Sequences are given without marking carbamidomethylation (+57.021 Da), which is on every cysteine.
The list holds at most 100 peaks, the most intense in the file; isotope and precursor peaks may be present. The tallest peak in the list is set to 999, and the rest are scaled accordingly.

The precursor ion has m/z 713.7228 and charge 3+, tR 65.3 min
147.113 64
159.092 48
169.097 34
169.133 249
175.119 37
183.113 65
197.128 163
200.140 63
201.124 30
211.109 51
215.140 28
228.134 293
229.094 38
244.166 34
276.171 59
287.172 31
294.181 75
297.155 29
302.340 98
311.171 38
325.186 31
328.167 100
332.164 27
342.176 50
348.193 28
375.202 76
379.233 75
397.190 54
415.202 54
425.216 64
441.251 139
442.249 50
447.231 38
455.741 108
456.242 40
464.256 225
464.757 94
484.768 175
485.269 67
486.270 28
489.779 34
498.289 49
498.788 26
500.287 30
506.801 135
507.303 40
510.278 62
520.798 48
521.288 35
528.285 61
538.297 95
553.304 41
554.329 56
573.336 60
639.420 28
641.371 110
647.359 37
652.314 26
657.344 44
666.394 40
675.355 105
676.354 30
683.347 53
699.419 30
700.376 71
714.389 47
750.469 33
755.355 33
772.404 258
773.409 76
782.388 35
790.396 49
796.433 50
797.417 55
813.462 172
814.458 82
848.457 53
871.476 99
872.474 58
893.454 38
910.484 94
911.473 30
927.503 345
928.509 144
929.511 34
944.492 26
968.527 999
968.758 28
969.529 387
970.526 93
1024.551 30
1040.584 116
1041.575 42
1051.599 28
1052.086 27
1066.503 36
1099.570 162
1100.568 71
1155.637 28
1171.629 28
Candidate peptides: {"LNFKPVNNLMPVMSLFFK": "99%"}
Molecular formula: C102H159N23O23S2
Theoretical neutral mass: 2138.1421 Da
Mass error: +2.1 ppm
Backbone bonds with an ion: 14 of 17
Measured neutral mass: 2138.147 Da
Residues the ladder does not order: L1-N2, K4-V6
Peak identities:
y1 147.113
PV-CO internal 169.133
SL-H2O internal 183.113
PV internal 197.128
a2 200.140
SL internal 201.124
b2-NH3 211.109
b2 228.134
NN internal 229.094
y2-H2O 276.171
y2 294.181
PVN internal 311.171
MPV internal 328.167
MSL internal 332.164
NNL internal 342.176
SLF internal 348.193
b3 375.202
PVMS internal 415.202
PVNN internal 425.216
y3 441.251
b8-NH3²⁺ 455.741
b8-NH3²⁺+i 456.242
b8²⁺ 464.256
b8²⁺+i 464.757
y8²⁺ 484.768
y8²⁺+i 485.269
b9²⁺ 520.798
PVMSL internal 528.285
PVNNL internal 538.297
y4 554.329
y5 641.371
PVMSLF internal 675.355
PVMSLF internal+i 676.354
b6 699.419
y6 772.404
y6+i 773.409
b7-NH3 796.433
b7 813.462
y7 871.476
y7+i 872.474
b8-NH3 910.484
b8 927.503
b8+i 928.509
b8+2i 929.511
y8 968.527
y8+i 969.529
y8+2i 970.526
b9 1040.584
y9 1099.570
y9+i 1100.568
b10 1171.629

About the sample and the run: Organism(s): Giardia duodenalis assemblage B. The enzyme used for digestion was trypsin. Instrument and fragmentation method: Q Exactive HF, HCD.